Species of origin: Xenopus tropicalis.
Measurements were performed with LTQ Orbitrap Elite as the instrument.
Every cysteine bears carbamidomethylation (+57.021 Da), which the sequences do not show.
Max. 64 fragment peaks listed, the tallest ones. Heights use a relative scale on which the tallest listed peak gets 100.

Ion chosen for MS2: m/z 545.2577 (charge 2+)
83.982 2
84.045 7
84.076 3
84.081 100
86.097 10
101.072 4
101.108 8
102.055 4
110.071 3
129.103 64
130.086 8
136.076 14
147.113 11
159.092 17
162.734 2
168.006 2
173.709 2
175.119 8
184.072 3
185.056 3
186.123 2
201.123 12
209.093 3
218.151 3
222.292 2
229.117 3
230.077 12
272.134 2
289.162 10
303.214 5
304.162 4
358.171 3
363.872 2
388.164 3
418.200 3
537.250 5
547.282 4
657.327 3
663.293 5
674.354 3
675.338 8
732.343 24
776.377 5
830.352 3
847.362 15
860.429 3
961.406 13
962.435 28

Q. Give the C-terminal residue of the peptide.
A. Residue: arginine (R).

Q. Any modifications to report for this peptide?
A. Yes, specifically deamidation on N3.

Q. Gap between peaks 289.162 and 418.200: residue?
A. Delta = 129.038; match: glutamate (E) (residue mass 129.043).

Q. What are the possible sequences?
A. KNN(+0.98)WQENR (firm, 98%)

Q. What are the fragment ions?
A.
- E-H2O immonium, 84.05
- K-NH3 immonium, 84.08
- Q immonium, 101.07
- a1, 101.11
- E immonium, 102.06
- W immonium, 159.09
- y1, 175.12
- y2-NH3, 272.13
- y2, 289.16
- b3, 358.17
- y3, 418.20
- y5, 732.34
- y6-NH3, 830.35
- y6, 847.36
- y7, 961.41

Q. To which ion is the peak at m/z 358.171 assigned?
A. It is b3 at m/z 358.171: the first 3 residues (KNN), charge 1+.

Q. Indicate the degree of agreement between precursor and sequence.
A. Against the calculated m/z of 545.2572, the error is +0.8 ppm.